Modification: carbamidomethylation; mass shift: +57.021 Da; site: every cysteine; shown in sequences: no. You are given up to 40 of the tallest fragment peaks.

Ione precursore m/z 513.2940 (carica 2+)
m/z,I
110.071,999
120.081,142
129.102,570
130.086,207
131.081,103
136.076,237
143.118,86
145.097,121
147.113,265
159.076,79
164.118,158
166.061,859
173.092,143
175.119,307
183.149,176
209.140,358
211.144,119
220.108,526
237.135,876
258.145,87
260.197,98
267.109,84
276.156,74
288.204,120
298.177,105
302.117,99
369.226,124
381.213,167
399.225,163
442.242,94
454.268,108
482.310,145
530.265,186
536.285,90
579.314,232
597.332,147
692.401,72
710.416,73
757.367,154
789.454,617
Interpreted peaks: y1 = 147.113, y2 = 260.197, y5 = 579.314, y6 = 692.401, y7 = 789.454, b2 = 237.135, y1-H2O = 129.102, y1-NH3 = 130.086, a2 = 209.140, int. PIS = 298.177, int. PIST = 399.225, int. PISTM = 530.265, imm(H) = 110.071
Top hit: VHPISTMLK
Estimated confidence: toss-up
Other possibilities: VHPISTMIK - toss-up
I/L variants: identical fragment masses.
Observed mass: 1024.573 Da

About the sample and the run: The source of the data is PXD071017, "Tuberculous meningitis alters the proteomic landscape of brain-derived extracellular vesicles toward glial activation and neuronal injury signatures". Taxon: Oryctolagus cuniculus. Recorded for this sample: material: brain-derived extracellular vesicles. The protein sample was treated with trypsin for digestion. Spectra were acquired on Orbitrap Exploris 240.